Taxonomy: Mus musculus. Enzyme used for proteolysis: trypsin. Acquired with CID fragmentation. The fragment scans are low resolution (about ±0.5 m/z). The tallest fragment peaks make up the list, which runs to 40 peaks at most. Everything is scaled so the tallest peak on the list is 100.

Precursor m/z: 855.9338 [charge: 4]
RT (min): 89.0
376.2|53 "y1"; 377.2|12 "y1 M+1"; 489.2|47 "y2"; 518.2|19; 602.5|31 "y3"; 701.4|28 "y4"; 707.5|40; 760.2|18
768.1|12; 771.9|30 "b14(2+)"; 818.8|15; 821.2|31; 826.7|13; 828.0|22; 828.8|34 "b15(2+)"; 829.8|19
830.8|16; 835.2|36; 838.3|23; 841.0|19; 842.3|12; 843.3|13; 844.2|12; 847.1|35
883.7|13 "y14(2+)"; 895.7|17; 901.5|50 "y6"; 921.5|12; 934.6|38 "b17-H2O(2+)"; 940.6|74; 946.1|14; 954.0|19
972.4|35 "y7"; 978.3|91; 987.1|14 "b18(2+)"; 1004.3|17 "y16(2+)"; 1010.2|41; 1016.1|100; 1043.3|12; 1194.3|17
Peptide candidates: {"(tmt)-GAGNMVNGLANNAEIDDSSNC(cam)DATVVLLK(tmt)": "probable, 90%"}
Mods: a TMT 6/10/11-plex tag on the N-terminus, carbamidomethylation on C21 and a TMT 6/10/11-plex tag on K29
Calculated monoisotopic mass: 3419.7067 Da
Precursor mass error: -0.2 ppm
Matched intensity: 35%
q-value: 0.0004
Protein match: Sodium/potassium/calcium exchanger 3 (Slc24a3, Q99PD7)
Organism: Mus musculus
Order not fixed by the main ion series: G1-A13, D16-S18, S19-D22, T24-V25